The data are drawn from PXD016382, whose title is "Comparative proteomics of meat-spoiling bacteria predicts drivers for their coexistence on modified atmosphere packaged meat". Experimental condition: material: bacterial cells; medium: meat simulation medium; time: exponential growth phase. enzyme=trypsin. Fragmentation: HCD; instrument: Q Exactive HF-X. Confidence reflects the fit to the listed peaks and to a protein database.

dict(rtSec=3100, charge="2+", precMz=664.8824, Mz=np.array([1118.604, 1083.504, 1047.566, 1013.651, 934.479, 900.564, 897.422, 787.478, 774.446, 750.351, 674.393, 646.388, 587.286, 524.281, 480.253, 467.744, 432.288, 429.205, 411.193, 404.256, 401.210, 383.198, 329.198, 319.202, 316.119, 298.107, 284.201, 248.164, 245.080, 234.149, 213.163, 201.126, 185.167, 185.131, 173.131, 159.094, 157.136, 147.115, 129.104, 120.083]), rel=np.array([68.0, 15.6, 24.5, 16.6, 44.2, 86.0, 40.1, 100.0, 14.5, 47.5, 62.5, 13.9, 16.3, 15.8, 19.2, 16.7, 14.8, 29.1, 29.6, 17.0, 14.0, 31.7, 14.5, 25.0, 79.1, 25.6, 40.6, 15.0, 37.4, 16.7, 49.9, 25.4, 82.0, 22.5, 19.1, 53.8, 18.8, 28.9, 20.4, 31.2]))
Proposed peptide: EDALLLNQLATK (99%)
PTMs: none
Molecular formula: C58H101N15O20
Mass error: +11.7 ppm
Bonds covered: 9 of 11
Order not shown by the fragments: E1-D2, N7-Q8
Annotated peaks: 147.115 (y1); 248.164 (y2); 319.202 (y3); 432.288 (y4); 674.393 (y6); 787.478 (y7); 900.564 (y8); 1013.651 (y9); 245.080 (b2); 316.119 (b3); 429.205 (b4); 129.104 (y1-H2O); 298.107 (b3-H2O); 411.193 (b4-H2O); 524.281 (b5-H2O); 401.210 (a4); 157.136 (AL-CO internal); 185.131 (AL internal)